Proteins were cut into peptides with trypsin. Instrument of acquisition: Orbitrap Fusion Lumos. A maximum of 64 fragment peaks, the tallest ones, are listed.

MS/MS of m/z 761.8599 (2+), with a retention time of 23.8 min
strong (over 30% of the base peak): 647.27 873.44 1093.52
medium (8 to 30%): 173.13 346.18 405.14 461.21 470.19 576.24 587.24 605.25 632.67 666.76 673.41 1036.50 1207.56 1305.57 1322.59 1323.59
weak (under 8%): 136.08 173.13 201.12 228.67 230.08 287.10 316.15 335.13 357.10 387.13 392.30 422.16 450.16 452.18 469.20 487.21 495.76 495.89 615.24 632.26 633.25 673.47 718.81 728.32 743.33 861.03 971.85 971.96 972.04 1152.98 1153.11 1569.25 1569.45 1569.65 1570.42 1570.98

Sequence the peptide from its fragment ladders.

Since the precursor at m/z 761.8599 has charge 2+, its neutral mass is 1521.705 Da.

Reading the y ions from the C-terminus, with water plus a proton (19.018) as the start:
y? 346.18: +327.16 = a gap (residues unknown)
y? 461.21: +115.03 = D
y? 576.24: +115.03 = D
y? 647.27: +71.03 = A
y? 873.44: +226.17 = perhaps L/I + L/I
y? 1036.50: +163.06 = Y
y? 1093.52: +57.02 = G
y? 1207.56: +114.04 = N
y? 1322.59: +115.03 = D
The gap from the last y ion to the whole peptide (MH+) is 200.12, which corresponds to a gap (could be L/I + S, or T + V, in either order)

In the b series, reading runs from the N-terminus and begins at a proton (1.007):
b2 201.12: +200.11 = a gap (could be L/I + S, or T + V, in either order)
b3 316.15: +115.03 = D
b5 487.21: +171.06 = a gap (could be G + N, in either order)

Partial sequence: (200.11 Da)DNGY(226.17 Da)ADD(327.16 Da).

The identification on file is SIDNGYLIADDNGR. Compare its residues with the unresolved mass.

The gap of 200.11 is SI, calculated 200.116.
The gap of 226.17 is LI, calculated 226.168.
The gap of 327.16 is NGR, calculated 327.166.
Peptide mass: 1521.706 Da (calculated).

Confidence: secure
Assigned peaks: 346.18 y3 | 461.21 y4 | 576.24 y5 | 647.27 y6 | 873.44 y8 | 1036.50 y9 | 1093.52 y10 | 1207.56 y11 | 1322.59 y12 | 201.12 b2 | 316.15 b3 | 487.21 b5 | 743.33 y7-17 | 1305.57 y12-17 | 469.20 b5-18 | 470.19 b5-17 | 632.26 b6-18 | 633.25 b6-17 | 173.13 a2 | 230.08 internal DN | 287.10 internal DNG | 335.13 internal NGY | 450.16 internal DNGY | 136.08 Y immonium | 1323.59 y12 M+1